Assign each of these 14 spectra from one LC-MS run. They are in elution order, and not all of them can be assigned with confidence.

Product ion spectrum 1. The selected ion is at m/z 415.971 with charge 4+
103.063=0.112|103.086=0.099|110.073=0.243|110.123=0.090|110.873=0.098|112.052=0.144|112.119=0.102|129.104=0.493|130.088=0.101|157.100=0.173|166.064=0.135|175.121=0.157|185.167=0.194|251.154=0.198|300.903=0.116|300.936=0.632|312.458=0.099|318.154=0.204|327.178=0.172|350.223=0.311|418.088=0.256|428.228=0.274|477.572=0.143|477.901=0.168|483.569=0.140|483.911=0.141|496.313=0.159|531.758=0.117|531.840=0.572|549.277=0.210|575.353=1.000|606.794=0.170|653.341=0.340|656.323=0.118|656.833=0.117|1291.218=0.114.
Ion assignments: 110.073 Imm-H, 129.104 y(1)-H2O, 130.088 y(1)-NH3, 185.167 a(2), 327.178 y(6)^2, 350.223 b(3), 428.228 y(4), 483.569 y(13)^3, 549.277 y(10)^2, 606.794 y(11)^2, 653.341 y(6), 656.323 y(12)^2
Suggested sequence: VIHVN(+0.98)DSKNPQGSHK (confidence 0.85); alternatively VIHVNDSKN(+0.98)PQGSHK (confidence 0.05)
The doubt is over which residue is modified.
Molecular formula: C70H113N23O24; Neutral mass: 1659.855 Da

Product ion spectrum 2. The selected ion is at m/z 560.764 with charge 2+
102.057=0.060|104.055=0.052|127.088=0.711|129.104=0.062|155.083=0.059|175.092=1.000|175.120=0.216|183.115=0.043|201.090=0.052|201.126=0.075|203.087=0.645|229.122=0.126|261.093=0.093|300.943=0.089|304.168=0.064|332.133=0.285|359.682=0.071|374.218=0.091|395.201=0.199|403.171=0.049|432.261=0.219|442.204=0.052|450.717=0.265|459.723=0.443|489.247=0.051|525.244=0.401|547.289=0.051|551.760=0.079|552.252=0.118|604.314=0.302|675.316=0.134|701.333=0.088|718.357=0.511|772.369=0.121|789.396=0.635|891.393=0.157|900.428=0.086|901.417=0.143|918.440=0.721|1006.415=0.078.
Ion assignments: 102.057 Imm-E, 104.055 Imm-M, 175.092 a(2), 175.120 y(1), 201.090 internal-EA, 203.087 b(2), 261.093 internal-ME, 304.168 y(2), 332.133 b(3), 359.682 y(6)^2, 395.201 y(7)^2, 403.171 b(4), 432.261 y(3), 450.717 y(8)-H2O^2, 459.723 y(8)^2, 525.244 y(9)^2, 547.289 y(4), 551.760 prec-H2O^2, 552.252 prec-NH3^2, 604.314 y(5), 701.333 y(6)-NH3, 718.357 y(6), 772.369 y(7)-NH3, 789.396 y(7), 900.428 y(8)-H2O, 901.417 y(8)-NH3, 918.440 y(8)
Suggested sequence: AMEANGDKER (confidence 0.99)
Molecular formula: C43H73N15O18S; Neutral mass: 1119.513 Da

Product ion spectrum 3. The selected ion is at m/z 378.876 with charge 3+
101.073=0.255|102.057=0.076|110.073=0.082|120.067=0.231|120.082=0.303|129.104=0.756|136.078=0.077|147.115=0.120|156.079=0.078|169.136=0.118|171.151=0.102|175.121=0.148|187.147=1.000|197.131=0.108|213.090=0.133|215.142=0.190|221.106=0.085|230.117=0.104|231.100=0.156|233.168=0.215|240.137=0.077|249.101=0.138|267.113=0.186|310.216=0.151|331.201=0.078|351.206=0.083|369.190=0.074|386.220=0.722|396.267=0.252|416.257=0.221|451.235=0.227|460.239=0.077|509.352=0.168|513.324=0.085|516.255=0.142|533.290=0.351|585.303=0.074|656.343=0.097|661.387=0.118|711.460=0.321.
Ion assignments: 102.057 Imm-E, 120.082 Imm-F, 175.121 y(1), 187.147 a(2), 197.131 b(2)-H2O, 215.142 b(2), 331.201 y(5)^2, 369.190 y(3)-NH3, 386.220 y(3), 451.235 y(7)-H2O^2, 460.239 y(7)^2, 533.290 y(4), 661.387 y(5)
Suggested sequence: TIEEKFPNR picked at isotope +1 (confidence 0.99)
Molecular formula: C50H80N14O16; Neutral mass: 1133.606 Da (M+1 peak)

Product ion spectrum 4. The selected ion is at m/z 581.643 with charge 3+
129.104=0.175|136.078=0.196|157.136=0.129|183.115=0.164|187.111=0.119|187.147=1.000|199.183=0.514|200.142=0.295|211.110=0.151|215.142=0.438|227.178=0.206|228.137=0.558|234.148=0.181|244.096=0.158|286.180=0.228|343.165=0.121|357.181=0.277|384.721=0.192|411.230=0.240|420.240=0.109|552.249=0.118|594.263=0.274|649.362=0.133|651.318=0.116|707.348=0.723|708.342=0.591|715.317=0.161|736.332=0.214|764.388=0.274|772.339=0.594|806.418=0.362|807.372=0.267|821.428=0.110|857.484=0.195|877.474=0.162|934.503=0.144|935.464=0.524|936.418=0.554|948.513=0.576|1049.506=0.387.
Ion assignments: 136.078 Imm-Y, 187.147 a(2), 215.142 b(2), 228.137 internal-AGV, 244.096 internal-DAG, 286.180 internal-TAI, 343.165 internal-DAGV, 384.721 b(8)-H2O^2, 420.240 b(9)-H2O^2, 552.249 y(4), 651.318 y(5)-CH4SO, 708.342 y(6)-CH4SO, 715.317 y(5), 764.388 y(14)^2, 772.339 y(6), 821.428 y(7)-CH4SO, 857.484 b(9)
Suggested sequence: TLKDAGVTAIGYETM(+15.99)R picked at isotope +1 (confidence 0.80)
Neutral mass: 1741.907 Da (M+1 peak)

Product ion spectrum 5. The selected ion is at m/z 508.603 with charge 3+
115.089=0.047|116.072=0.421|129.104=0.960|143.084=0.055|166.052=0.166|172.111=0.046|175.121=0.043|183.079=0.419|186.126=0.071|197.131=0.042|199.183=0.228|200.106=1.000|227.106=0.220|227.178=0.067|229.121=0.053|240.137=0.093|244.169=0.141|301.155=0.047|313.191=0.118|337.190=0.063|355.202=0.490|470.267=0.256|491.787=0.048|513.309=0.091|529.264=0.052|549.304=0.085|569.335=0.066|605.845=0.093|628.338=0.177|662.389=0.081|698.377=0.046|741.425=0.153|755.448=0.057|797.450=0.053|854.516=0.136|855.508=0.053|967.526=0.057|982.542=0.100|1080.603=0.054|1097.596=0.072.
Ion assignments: nothing assigned
Suggested sequence: no confident match
Neutral mass: 1522.787 Da

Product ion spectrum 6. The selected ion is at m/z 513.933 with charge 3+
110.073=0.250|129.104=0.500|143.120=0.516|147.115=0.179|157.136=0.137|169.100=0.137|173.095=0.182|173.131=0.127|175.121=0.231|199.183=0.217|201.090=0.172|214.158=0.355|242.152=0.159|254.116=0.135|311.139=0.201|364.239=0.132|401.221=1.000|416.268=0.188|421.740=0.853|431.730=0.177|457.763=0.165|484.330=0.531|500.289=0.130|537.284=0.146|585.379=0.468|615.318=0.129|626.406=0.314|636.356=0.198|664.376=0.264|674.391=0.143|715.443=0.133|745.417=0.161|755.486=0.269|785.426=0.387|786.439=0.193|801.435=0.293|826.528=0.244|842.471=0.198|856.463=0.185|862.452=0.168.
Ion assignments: 175.121 y(1), 431.730 y(7)^2, 537.284 y(4), 636.356 y(5), 862.452 y(7)
Suggested sequence: NKDFATPEVNFTR picked at isotope +1 (confidence 0.80)
Neutral mass: 1538.777 Da (M+1 peak)

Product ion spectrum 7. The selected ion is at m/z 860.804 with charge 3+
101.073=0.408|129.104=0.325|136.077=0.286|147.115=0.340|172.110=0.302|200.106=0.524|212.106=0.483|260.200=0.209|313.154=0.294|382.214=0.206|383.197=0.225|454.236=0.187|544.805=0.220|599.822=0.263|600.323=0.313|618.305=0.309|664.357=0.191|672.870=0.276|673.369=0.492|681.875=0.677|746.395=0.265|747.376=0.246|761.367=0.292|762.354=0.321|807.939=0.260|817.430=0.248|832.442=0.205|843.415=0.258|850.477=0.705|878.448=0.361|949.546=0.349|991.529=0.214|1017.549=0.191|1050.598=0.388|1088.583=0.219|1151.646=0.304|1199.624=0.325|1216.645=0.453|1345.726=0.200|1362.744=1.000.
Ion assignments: 101.073 a(1), 129.104 y(1)-H2O, 136.077 Imm-Y, 147.115 y(1), 172.110 a(2), 200.106 b(2), 212.106 internal-PN, 260.200 y(2), 313.154 internal-PNT, 382.214 b(4)-H2O, 383.197 b(4)-NH3, 454.236 b(5)-NH3, 599.822 b(12)-H2O^2, 600.323 b(12)-H2O^2+i, 672.870 y(12)-H2O^2, 673.369 y(12)-NH3^2, 681.875 y(12)^2, 850.477 y(7), 949.546 y(8), 1017.549 b(10), 1050.598 y(9), 1088.583 b(11), 1151.646 y(10), 1199.624 b(12)-NH3, 1216.645 b(12), 1345.726 y(12)-NH3, 1362.744 y(12)
Suggested sequence: QATVAKPAYSAQPNTTVTNFDILK picked at isotope +2 (confidence 0.90)
Molecular formula: C115H184N30O37; Neutral mass: 2579.390 Da (M+2 peak)

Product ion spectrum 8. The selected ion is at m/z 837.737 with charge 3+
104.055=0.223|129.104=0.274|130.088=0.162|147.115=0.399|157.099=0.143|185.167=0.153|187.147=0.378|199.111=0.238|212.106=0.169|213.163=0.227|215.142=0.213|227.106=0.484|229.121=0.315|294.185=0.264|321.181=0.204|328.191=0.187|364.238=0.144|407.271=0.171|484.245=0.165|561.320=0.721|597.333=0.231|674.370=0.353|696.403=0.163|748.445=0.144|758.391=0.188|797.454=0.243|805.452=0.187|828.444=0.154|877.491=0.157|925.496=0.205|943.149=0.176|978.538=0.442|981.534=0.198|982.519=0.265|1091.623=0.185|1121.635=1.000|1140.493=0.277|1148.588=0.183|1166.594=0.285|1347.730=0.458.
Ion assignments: 104.055 Imm-M, 129.104 y(1)-H2O, 130.088 y(1)-NH3, 147.115 y(1), 187.147 a(2), 215.142 b(2), 294.185 y(2), 407.271 y(3), 748.445 y(6), 877.491 y(7), 978.538 y(8), 1091.623 y(9), 1140.493 b(10)
Suggested sequence: TLDDSHDNIEMM(+15.99)ITENQVLFK picked at isotope +2 (confidence 0.45); alternatively TLDDSHDNIEM(+15.99)MITENQVLFK picked at isotope +2 (confidence 0.40)
The doubt is over which residue is modified.
Neutral mass: 2510.189 Da (M+2 peak)

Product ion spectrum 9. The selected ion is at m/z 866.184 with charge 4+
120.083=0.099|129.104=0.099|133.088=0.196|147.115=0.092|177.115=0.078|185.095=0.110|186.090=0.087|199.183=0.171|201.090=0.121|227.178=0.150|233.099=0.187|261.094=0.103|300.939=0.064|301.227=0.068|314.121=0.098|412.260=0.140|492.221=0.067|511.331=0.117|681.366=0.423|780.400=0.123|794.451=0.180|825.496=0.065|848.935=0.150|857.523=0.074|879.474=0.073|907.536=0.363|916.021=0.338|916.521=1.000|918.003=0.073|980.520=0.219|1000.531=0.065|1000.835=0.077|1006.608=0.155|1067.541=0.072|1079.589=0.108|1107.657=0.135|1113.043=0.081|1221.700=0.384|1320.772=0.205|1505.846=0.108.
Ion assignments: 120.083 Imm-F, 129.104 y(1)-H2O, 147.115 y(1), 233.099 a(2), 261.094 b(2), 314.121 b(3)-H2O, 780.400 y(7), 848.935 y(17)^2, 879.474 y(8), 980.520 y(9), 1079.589 y(10)
Suggested sequence: EMAETQEALNEKEFIGSASSDLVTVTMTGDKK picked at isotope +2 (confidence 0.55)
Neutral mass: 3460.707 Da (M+2 peak)

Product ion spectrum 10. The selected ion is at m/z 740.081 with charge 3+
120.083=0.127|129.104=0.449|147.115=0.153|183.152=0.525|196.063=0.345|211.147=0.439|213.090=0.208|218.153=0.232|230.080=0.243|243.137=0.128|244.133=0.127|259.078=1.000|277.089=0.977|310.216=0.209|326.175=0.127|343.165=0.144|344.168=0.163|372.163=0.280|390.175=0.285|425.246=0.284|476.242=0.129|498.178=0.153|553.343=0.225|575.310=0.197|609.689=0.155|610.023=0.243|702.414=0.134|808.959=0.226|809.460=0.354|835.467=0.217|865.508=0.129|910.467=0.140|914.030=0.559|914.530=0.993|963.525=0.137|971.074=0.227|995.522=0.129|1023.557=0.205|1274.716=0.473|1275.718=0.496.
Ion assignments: 120.083 Imm-F, 129.104 y(1)-H2O, 147.115 y(1), 183.152 internal-LP-CO, 211.147 internal-LP, 213.090 b(2)-CH4SO, 218.153 y(2), 244.133 internal-DK, 259.078 b(2)-H2O, 277.089 b(2), 310.216 internal-PIV, 326.175 b(3)-CH4SO, 372.163 b(3)-H2O, 390.175 b(3), 425.246 internal-PIVD, 476.242 y(4), 553.343 internal-PIVDK, 575.310 y(5), 609.689 y(16)^3, 610.023 y(16)^3+i, 808.959 y(14)^2, 809.460 y(14)^2+i, 835.467 y(7), 865.508 y(15)^2, 914.030 y(16)^2, 914.530 y(16)^2+i, 963.525 y(8), 1274.716 y(11), 1275.718 y(11)+i
Suggested sequence: EM(+15.99)LPIVDKPTIQFIVEEAK picked at isotope +2 (confidence 0.99)
Molecular formula: C101H166N22O31S; Neutral mass: 2217.221 Da (M+2 peak)

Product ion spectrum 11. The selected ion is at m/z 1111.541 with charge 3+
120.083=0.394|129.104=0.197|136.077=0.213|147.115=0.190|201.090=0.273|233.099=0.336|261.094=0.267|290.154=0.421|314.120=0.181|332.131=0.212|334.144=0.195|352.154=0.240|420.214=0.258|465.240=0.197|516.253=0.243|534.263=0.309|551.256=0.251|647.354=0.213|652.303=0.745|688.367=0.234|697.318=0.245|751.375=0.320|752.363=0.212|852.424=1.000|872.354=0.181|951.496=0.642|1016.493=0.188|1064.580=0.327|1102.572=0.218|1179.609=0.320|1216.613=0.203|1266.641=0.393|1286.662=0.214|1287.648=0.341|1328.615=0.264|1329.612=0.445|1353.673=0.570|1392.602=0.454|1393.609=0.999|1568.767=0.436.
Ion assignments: 120.083 Imm-F, 129.104 y(1)-H2O, 147.115 y(1), 201.090 internal-AE, 233.099 a(2), 261.094 b(2), 314.120 b(3)-H2O, 332.131 b(3), 420.214 y(4), 534.263 internal-EKEF, 551.256 y(5), 652.303 y(6), 751.375 y(7), 852.424 y(8), 872.354 b(8)-H2O, 951.496 y(9), 1064.580 y(10), 1179.609 y(11), 1266.641 y(12), 1353.673 y(13), 1568.767 y(16)
Suggested sequence: EMAETQEALNEKEFIGSASSDLVTVTMTGDK picked at isotope +1 (confidence 0.85)
Molecular formula: C139H227N35O55S2; Neutral mass: 3331.601 Da (M+1 peak)

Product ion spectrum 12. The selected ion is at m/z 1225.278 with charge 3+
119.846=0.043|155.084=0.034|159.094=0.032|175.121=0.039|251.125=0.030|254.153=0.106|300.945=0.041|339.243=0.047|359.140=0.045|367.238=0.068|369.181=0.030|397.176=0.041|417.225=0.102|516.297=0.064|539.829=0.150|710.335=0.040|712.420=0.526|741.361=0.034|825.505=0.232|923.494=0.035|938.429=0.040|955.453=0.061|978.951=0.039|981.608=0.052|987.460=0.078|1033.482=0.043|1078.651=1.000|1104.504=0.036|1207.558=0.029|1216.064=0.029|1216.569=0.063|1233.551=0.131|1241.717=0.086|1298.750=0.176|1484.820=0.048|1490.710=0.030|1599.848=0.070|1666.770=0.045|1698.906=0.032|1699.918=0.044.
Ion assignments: 155.084 internal-PG, 159.094 Imm-W, 175.121 y(1), 251.125 a(2), 254.153 internal-PGV, 359.140 internal-DWG, 367.238 internal-PGVL, 417.225 y(3), 516.297 y(4), 539.829 y(10)^2, 712.420 y(6), 825.505 y(7), 978.951 b(19)-NH3^2, 987.460 b(19)^2, 1078.651 y(10), 1104.504 b(11), 1216.064 b(23)^2, 1216.569 b(23)^2+i, 1233.551 b(12), 1241.717 y(11), 1298.750 y(12), 1484.820 y(13), 1599.848 y(14), 1698.906 y(15), 1699.918 y(15)+i
Suggested sequence: MFSSAPAHFGAEPNTNTNVVDWGYPGVLPVVNQR picked at isotope +2 (confidence 0.80)
Neutral mass: 3672.812 Da (M+2 peak)

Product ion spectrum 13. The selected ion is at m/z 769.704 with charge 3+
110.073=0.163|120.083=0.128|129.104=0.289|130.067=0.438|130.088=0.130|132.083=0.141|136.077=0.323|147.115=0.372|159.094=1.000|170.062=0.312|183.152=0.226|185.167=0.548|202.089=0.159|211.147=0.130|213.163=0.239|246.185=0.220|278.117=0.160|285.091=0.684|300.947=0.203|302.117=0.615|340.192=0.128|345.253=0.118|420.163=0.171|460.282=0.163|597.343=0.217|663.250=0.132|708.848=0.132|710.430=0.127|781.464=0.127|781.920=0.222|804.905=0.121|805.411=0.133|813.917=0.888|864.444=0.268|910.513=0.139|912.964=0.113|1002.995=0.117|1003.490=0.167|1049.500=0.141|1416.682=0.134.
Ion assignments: 110.073 Imm-H, 129.104 y(1)-H2O, 130.088 y(1)-NH3, 136.077 Imm-Y, 147.115 y(1), 159.094 Imm-W, 183.152 internal-PI-CO, 211.147 internal-PI, 246.185 y(2), 278.117 internal-YN, 302.117 b(2), 340.192 internal-PIE, 345.253 y(3), 460.282 y(4), 597.343 y(5), 663.250 b(5)-NH3, 708.848 y(12)^2, 710.430 y(6), 781.464 y(7), 781.920 y(14)-CH4SO^2, 804.905 y(14)-H2O^2, 805.411 y(14)-NH3^2, 813.917 y(14)^2, 864.444 y(15)^2, 910.513 y(8), 1002.995 y(17)^2, 1003.490 y(17)^2+i, 1416.682 y(12)
Suggested sequence: WDYNTPIEETM(+15.99)EALHDVVK picked at isotope +1 (confidence 0.98)
Molecular formula: C102H152N24O35S; Neutral mass: 2306.090 Da (M+1 peak)

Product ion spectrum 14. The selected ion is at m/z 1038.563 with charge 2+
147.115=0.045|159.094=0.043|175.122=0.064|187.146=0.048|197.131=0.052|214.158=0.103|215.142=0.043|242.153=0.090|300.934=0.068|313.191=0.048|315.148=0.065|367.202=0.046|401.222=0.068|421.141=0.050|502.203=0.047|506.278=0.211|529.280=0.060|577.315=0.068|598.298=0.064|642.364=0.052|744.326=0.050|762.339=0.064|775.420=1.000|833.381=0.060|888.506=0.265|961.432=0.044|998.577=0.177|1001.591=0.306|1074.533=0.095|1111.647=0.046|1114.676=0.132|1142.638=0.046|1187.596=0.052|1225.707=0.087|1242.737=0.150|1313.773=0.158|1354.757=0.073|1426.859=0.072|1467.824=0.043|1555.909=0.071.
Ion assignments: 175.122 y(1), 214.158 internal-QI-CO, 242.153 internal-QI, 313.191 internal-LAQ, 367.202 internal-PTAP, 421.141 b(4), 502.203 b(5)-H2O, 506.278 y(4), 577.315 y(5), 744.326 b(7)-H2O, 762.339 b(7), 775.420 y(7), 833.381 b(8), 888.506 y(8), 1001.591 y(9), 1074.533 b(10), 1114.676 y(10), 1225.707 y(11)-NH3, 1242.737 y(11), 1313.773 y(12), 1426.859 y(13), 1555.909 y(14)
Suggested sequence: GM(+15.99)DTVELAQILLPTAPSFR picked at isotope +1 (confidence 0.99)
Molecular formula: C92H151N23O29S; Neutral mass: 2075.111 Da (M+1 peak)

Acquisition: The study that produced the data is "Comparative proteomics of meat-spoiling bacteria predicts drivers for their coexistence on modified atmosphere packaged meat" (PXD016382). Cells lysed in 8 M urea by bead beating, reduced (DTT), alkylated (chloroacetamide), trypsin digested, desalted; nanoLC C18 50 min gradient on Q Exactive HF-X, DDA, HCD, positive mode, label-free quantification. Digestion was done with trypsin. Which instrument and fragmentation? Q Exactive HF-X and HCD.